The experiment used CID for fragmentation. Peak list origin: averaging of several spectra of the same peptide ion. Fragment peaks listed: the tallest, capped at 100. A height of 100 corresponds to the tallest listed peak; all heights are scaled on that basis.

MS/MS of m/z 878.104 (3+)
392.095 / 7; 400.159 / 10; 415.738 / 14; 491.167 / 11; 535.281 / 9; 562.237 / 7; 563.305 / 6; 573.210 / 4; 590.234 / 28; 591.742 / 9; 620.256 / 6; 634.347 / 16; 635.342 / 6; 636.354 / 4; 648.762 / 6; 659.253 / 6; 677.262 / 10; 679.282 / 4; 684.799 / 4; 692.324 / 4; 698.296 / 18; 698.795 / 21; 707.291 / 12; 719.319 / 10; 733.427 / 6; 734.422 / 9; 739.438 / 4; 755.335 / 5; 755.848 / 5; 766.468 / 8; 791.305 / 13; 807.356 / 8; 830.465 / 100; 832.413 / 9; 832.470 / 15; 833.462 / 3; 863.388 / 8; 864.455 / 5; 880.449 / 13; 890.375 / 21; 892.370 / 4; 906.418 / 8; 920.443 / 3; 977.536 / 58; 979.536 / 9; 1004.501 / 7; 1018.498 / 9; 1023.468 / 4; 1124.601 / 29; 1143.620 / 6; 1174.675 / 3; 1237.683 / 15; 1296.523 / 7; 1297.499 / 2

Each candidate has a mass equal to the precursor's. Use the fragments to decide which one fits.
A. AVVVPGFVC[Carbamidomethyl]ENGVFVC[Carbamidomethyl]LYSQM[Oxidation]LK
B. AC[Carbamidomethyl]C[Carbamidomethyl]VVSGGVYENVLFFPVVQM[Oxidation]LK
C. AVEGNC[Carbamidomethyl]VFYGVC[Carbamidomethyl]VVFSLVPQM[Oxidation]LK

Option B: AC[Carbamidomethyl]C[Carbamidomethyl]VVSGGVYENVLFFPVVQM[Oxidation]LK. Compare the matched b and y ions: 1 for A, 15 for B and 1 for C.

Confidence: 99%
Marked peaks:
y7	830.465
y8	977.536
y9	1124.601
b5	590.234
b9	890.375
y5	634.347
y10	1237.683
y7^2	415.738
b8	791.305
b4	491.167
b6	677.262
y4	535.281
y7-CH4SO	766.468
b12	1296.523
a5	562.237
b3	392.095
y5+i	635.342
b6-H2O	659.253
y6	733.427
y5+2i	636.354